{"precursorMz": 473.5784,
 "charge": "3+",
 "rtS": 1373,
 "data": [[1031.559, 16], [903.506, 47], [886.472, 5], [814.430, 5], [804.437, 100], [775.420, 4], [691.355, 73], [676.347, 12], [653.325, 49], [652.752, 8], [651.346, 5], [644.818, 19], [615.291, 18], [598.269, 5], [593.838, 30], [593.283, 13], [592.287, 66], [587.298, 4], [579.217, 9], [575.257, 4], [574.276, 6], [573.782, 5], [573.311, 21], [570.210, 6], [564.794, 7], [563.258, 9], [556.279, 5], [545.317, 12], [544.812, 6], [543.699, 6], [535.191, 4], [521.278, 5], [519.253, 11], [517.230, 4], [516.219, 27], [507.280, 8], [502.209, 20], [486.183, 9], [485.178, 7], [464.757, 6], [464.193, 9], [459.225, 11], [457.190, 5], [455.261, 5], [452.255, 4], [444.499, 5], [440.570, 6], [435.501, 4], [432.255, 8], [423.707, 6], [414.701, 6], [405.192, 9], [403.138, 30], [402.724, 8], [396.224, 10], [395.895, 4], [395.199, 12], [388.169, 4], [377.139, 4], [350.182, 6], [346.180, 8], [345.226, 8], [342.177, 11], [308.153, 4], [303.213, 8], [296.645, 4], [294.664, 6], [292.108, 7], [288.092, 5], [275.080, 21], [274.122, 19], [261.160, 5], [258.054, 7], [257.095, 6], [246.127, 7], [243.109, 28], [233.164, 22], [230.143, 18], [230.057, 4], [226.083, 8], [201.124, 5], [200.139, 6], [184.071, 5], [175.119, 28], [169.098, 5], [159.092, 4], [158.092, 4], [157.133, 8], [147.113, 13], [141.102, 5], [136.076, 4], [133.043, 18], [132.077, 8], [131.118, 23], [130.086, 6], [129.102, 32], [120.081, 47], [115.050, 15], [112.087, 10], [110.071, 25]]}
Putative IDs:
1) IC(+57.02)NQVLVC(+57.02)ERK: almost certain
Mods: carbamidomethylation on C2 and carbamidomethylation on C8 | Chemical formula: C58H103N19O18S2 | Calculated mass: 1417.7170 Da | Precursor error: -2.5 ppm | Matched intensity: 53% | Stretches of unproven order: none
Interpreted peaks: y1 +K 147.11 | y2 +R 303.21 | y3 +E 432.26 | y4 +C(+57.02) 592.29 | y4^2 296.65 | y5 +V 691.36 | y5^2 346.18 | y6 +L 804.44 | y6^2 402.72 | y7 +V 903.51 | y7^2 452.26 | y8 +Q 1031.56 | y9^2 +N 573.31 | y10^2 +C(+57.02) 653.33 | b2 +IC(+57.02) 274.12 | b3 +N 388.17 | b4 +Q 516.22 | b5 +V 615.29 | y1-H2O 129.10 | y1-NH3 130.09 | y4-H2O 574.28 | y4-NH3 575.26 | y7-NH3 886.47 | y8-H2O^2 507.28 | y9-NH3^2 564.79 | y10-NH3^2 644.82 | b5-NH3 598.27 | a2 246.13 | a5 587.30 | internal C(+57.02)N 275.08 | internal C(+57.02)NQ 403.14 | internal C(+57.02)NQV 502.21 | imm(R-NH3) 112.09 | imm(C(cam)) 133.04
Looks chimeric with: NGAVIM(+15.99)AVR/2 at m/z 473.76, with y1 175.12 | b3 243.11 | b4 342.18 | y3 345.23 | b5 455.26

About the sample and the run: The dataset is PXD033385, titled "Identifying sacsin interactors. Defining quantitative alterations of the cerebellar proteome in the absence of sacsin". The study's record names Homo sapiens and Mus musculus. Mouse cerebellum lysed in 8 M urea, in-solution trypsin digestion, label-free nLC-ESI-MS/MS on Orbitrap Exploris 480; sacsin immunoprecipitation eluates from differentiated SH-SY5Y cells analysed on Q Exactive HF. Conditions of this sample: strain: C57BL/6; material: cerebellum; genotype: wild type; extract: whole tissue lysate (8 M urea); method: Orbitrap Exploris 480. Cleaved with trypsin. Fragmentation by HCD.